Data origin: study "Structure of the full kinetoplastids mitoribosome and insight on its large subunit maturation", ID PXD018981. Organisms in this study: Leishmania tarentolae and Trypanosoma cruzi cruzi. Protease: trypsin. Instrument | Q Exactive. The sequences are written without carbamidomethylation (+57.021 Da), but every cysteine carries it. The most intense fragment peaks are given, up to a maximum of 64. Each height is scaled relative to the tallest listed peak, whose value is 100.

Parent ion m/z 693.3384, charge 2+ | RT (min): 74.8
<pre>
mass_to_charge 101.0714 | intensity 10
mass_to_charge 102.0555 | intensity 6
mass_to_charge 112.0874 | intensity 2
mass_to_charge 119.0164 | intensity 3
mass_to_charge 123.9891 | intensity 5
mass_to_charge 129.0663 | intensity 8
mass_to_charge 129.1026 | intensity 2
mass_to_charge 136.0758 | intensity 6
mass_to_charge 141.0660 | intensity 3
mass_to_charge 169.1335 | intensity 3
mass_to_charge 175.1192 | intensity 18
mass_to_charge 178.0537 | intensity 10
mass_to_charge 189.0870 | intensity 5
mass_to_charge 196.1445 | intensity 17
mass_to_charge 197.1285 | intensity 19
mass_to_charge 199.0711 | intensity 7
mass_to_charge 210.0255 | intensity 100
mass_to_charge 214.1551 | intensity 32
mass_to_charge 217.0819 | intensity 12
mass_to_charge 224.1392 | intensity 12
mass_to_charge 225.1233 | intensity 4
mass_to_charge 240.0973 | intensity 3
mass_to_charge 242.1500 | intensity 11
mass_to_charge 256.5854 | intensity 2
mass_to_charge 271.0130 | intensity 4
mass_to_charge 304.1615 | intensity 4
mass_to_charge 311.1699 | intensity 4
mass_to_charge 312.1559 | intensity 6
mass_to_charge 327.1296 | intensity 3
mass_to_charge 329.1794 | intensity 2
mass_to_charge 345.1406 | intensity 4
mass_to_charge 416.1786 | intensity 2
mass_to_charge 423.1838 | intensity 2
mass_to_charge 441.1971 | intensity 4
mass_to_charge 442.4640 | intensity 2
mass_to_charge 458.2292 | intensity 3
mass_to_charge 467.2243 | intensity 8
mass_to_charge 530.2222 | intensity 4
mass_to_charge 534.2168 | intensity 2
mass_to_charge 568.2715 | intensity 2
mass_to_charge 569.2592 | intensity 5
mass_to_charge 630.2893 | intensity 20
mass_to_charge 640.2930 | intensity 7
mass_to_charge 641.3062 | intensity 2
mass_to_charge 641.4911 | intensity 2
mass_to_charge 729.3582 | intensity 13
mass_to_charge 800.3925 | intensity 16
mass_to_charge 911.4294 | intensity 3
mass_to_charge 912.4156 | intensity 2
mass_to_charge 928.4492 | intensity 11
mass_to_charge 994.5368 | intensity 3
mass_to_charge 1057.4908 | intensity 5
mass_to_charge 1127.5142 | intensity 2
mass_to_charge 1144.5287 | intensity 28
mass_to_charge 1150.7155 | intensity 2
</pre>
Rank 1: QLSEQAVYYER
Certainty: confident, 99%
Modified residues: none
Molecular formula: C61H92N16O21
Explained intensity: 58%
Cleavages seen: 9 of 10
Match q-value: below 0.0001
Protein: Uncharacterized protein (LtaPh_2005600, A0A640KEI6)
Organism: Leishmania tarentolae
Observed mass: 1384.662 Da
Residues whose order the peaks leave open: Q1-L2
Peaks accounted for:
214.16 → a2
1144.53 → y9
630.29 → y4
175.12 → y1
800.39 → y6
729.36 → y5
217.08 → internal SE
224.14 → b2-H2O
928.45 → y7
242.15 → b2
101.07 → a1
467.22 → y3
199.07 → internal SE-H2O
640.29 → b6-NH3
102.06 → immonium E
136.08 → immonium Y
312.16 → b3-NH3
1057.49 → y8
569.26 → b5-NH3
189.09 → internal SE-CO
311.17 → b3-H2O
345.14 → internal SEQ
441.20 → b4-NH3
225.12 → b2-NH3
304.16 → y2
911.43 → y7-NH3
327.13 → internal SEQ-H2O
458.23 → b4
568.27 → b5-H2O
416.18 → internal SEQA
329.18 → b3
112.09 → immonium R-NH3